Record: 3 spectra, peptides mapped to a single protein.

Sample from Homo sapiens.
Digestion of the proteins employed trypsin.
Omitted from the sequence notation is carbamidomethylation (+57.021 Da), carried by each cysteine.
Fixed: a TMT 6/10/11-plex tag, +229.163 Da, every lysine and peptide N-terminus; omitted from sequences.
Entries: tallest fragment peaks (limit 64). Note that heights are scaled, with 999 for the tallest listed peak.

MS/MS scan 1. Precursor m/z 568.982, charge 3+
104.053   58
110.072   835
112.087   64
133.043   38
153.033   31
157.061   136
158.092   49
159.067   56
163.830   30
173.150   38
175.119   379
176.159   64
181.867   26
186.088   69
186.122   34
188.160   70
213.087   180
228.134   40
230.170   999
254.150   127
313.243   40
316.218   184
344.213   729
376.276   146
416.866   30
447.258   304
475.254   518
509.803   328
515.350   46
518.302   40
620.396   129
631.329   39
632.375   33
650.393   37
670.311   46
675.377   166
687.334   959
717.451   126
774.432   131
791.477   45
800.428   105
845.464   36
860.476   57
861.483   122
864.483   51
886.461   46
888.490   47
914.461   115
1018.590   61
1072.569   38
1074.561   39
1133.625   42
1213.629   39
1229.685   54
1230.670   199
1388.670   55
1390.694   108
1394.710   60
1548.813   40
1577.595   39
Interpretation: NMPDLNVCKR
Posterior probability: 0.99
Next best: n/a
Peak annotations:
104.053   58 <immonium M>
110.072   835 <?>
112.087   64 <immonium R-NH3>
133.043   38 <immonium C(cam)>
153.033   31 <?>
157.061   136 <?>
158.092   49 <y1-NH3>
159.067   56 <?>
163.830   30 <?>
173.150   38 <?>
175.119   379 <y1>
176.159   64 <?>
181.867   26 <?>
186.088   69 <?>
186.122   34 <?>
188.160   70 <?>
213.087   180 <int PD>
228.134   40 <int LN>
230.170   999 <whole tag>
254.150   127 <?>
313.243   40 <?>
316.218   184 <a1>
344.213   729 <b1>
376.276   146 <?>
416.866   30 <?>
447.258   304 <a2>
475.254   518 <b2>
509.803   328 <y6++>
515.350   46 <y2-NH3>
518.302   40 <?>
620.396   129 <?>
631.329   39 <?>
632.375   33 <?>
650.393   37 <?>
670.311   46 <b4-NH3>
675.377   166 <y3-NH3>
687.334   959 <b4>
717.451   126 <?>
774.432   131 <?>
791.477   45 <y4>
800.428   105 <?>
845.464   36 <?>
860.476   57 <?>
861.483   122 <?>
864.483   51 <?>
886.461   46 <a6>
888.490   47 <y5-NH3>
914.461   115 <b6>
1018.590   61 <?>
1072.569   38 <?>
1074.561   39 <?>
1133.625   42 <y7>
1213.629   39 <?>
1229.685   54 <?>
1230.670   199 <y8>
1388.670   55 <?>
1390.694   108 <?>
1394.710   60 <?>
1548.813   40 <?>
1577.595   39 <?>

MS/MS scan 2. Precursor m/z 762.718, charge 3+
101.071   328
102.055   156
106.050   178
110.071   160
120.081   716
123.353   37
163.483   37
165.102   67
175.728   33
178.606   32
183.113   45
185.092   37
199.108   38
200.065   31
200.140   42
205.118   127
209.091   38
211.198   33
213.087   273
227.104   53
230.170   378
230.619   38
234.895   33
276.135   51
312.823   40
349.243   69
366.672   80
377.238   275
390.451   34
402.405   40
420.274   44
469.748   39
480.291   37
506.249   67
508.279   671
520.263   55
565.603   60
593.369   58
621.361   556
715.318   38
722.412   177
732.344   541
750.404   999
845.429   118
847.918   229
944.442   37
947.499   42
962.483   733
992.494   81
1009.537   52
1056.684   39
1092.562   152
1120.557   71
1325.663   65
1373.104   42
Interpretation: FMLEPDPEHRPDIFQVS
Posterior probability: 0.99
Next best: n/a
Peak annotations:
101.071   328 <immonium Q>
102.055   156 <immonium E>
106.050   178 <y1>
110.071   160 <immonium H>
120.081   716 <immonium F>
123.353   37 <?>
163.483   37 <?>
165.102   67 <?>
175.728   33 <?>
178.606   32 <?>
183.113   45 <?>
185.092   37 <int PD-CO>
199.108   38 <int EP-CO>
200.065   31 <?>
200.140   42 <?>
205.118   127 <y2>
209.091   38 <int EP-H2O>
211.198   33 <?>
213.087   273 <int PD>
227.104   53 <int EP>
230.170   378 <whole tag>
230.619   38 <?>
234.895   33 <?>
276.135   51 <int FQ>
312.823   40 <?>
349.243   69 <a1>
366.672   80 <?>
377.238   275 <b1>
390.451   34 <?>
402.405   40 <?>
420.274   44 <?>
469.748   39 <?>
480.291   37 <a2>
506.249   67 <int HRPD>
508.279   671 <b2>
520.263   55 <int PEHR>
565.603   60 <?>
593.369   58 <a3>
621.361   556 <b3>
715.318   38 <?>
722.412   177 <a4>
732.344   541 <int PDPEHR>
750.404   999 <b4>
845.429   118 <?>
847.918   229 <?>
944.442   37 <?>
947.499   42 <?>
962.483   733 <b6>
992.494   81 <?>
1009.537   52 <?>
1056.684   39 <?>
1092.562   152 <?>
1120.557   71 <?>
1325.663   65 <?>
1373.104   42 <?>

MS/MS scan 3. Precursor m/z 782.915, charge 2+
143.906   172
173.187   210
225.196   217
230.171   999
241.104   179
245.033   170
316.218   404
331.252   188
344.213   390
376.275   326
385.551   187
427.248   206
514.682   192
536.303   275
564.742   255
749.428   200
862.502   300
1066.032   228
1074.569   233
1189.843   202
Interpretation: NM[+15.9949]PDLNVCK
Posterior probability: 0.98
Next best: n/a
Peak annotations:
143.906   172 <?>
173.187   210 <?>
225.196   217 <?>
230.171   999 <whole tag>
241.104   179 <?>
245.033   170 <?>
316.218   404 <a1>
331.252   188 <?>
344.213   390 <b1>
376.275   326 <y1>
385.551   187 <?>
427.248   206 <b2-CH4SO>
514.682   192 <?>
536.303   275 <y2>
564.742   255 <?>
749.428   200 <y4>
862.502   300 <y5>
1066.032   228 <?>
1074.569   233 <y7>
1189.843   202 <?>

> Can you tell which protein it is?
BMP-2-inducible protein kinase (BMP2K, Q9NSY1).

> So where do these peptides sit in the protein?
NMPDLNVCK (85-93), NMPDLNVCKR (85-94), FMLEPDPEHRPDIFQVS (296-312).

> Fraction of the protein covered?
2% of the protein: 27 of 1161 residues.